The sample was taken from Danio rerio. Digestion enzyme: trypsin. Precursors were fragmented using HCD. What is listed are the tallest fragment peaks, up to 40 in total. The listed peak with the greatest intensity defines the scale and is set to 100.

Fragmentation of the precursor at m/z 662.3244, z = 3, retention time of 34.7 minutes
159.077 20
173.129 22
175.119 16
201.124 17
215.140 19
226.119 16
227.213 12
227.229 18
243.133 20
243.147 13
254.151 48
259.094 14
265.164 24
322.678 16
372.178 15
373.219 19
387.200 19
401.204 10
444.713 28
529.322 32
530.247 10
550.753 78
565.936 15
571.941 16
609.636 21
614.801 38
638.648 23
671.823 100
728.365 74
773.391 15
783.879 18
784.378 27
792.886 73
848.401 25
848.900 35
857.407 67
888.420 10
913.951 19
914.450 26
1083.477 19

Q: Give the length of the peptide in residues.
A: 17 residues.

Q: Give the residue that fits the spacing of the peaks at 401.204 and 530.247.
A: The gap comes to 129.043. The residue that fits is glutamate (E), residue mass 129.043.

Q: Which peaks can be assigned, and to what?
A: 671.82 y11++, 550.75 y9++, 728.37 y12++, 792.89 y13++, 857.41 y14++, 254.15 b3-H2O, 614.80 y10++, 848.90 y14-NH3++, 529.32 y4, 444.71 y7++, 784.38 y13-NH3++, 914.45 y15++ iso1, 848.40 y14-H2O++, 265.16 y4++, 638.65 y16+++, 173.13 internal-SL-CO, 609.64 y15+++, 159.08 b2, 243.13 internal-LE, 387.20 y6++, 373.22 y3, 913.95 y15++, 1083.48 y9-NH3, 215.14 internal-LE-CO, 783.88 y13-H2O++, 201.12 internal-SL, 175.12 y1, 571.94 y14+++, 322.68 y5++, 773.39 y6, 372.18 internal-LEE, 259.09 internal-EE, 243.15 internal-NK, 401.20 b4, 530.25 b5, 888.42 y7

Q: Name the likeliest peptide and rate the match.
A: ASLEEINKPDDEDRPTR 99%